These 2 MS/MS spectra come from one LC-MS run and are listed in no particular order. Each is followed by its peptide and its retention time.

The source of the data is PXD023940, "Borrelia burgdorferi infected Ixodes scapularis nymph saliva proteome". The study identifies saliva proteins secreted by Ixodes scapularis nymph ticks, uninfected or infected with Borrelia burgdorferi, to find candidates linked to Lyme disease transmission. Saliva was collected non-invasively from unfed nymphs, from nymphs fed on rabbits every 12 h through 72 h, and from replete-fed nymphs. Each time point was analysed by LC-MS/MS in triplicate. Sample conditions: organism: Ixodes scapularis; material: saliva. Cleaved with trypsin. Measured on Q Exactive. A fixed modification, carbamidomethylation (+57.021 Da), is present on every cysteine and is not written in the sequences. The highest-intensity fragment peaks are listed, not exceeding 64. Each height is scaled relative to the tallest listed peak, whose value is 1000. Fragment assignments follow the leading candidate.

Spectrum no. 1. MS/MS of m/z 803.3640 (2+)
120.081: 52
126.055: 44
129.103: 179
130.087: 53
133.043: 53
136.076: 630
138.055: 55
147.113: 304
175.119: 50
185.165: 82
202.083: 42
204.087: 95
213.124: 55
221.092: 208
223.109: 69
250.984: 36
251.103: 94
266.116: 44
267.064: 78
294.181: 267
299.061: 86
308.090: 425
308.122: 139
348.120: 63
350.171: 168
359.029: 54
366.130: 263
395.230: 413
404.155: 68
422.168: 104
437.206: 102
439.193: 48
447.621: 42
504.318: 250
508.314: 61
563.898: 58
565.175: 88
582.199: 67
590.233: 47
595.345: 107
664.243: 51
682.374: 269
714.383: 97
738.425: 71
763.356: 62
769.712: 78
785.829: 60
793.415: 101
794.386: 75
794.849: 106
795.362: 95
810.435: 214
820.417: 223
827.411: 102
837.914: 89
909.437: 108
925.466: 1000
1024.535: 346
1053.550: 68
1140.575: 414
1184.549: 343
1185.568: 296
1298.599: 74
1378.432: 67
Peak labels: 120.081: imm F, 129.103: y1-18, 130.087: y1-17, 133.043: imm C(cam), 136.076: imm Y, 147.113: y1, 202.083: SN internal, 221.092: b2, 294.181: y2, 308.122: b3, 395.230: y3, 404.155: b4-18, 422.168: b4, 508.314: y4, 565.175: b5-17, 582.199: b5, 595.345: y5, 664.243: b6-17, 682.374: y6, 793.415: y7-17, 794.849: precursor-17^2, 810.435: y7, 925.466: y8, 1024.535: y9, 1298.599: y11
Match: YGSNCVDQSSITFK [confident, 99%]
Recorded at 60.9 min

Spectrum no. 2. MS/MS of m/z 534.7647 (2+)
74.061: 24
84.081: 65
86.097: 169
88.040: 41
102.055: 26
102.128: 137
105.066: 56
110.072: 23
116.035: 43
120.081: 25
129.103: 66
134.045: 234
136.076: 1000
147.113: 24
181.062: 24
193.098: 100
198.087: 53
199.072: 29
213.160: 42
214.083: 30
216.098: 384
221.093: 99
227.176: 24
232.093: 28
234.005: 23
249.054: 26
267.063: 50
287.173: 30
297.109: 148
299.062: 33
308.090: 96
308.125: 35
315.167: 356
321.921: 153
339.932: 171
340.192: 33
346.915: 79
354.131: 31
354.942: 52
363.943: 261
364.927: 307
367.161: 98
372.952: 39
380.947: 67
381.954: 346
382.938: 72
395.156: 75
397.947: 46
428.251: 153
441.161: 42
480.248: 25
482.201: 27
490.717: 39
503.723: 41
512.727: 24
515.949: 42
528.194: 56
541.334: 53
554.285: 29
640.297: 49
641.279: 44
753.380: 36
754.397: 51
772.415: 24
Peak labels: 86.097: imm L/I, 88.040: imm D, 116.035: y1-18, 134.045: y1, 136.076: imm Y, 193.098: GY-28 internal, 198.087: b2-18, 199.072: b2-17, 213.160: VI internal, 214.083: SSG-18 internal, 216.098: b2, 221.093: GY internal, 227.176: IL internal, 232.093: SSG internal, 287.173: a3, 297.109: y2, 308.125: SGY internal, 315.167: b3, 354.131: y3, 395.156: SSGY internal, 428.251: b4, 441.161: y4, 528.194: y5, 541.334: b5, 641.279: y6, 772.415: b8
Match: SQVILSSGYD [confident, 99%]
Recorded at 64.8 min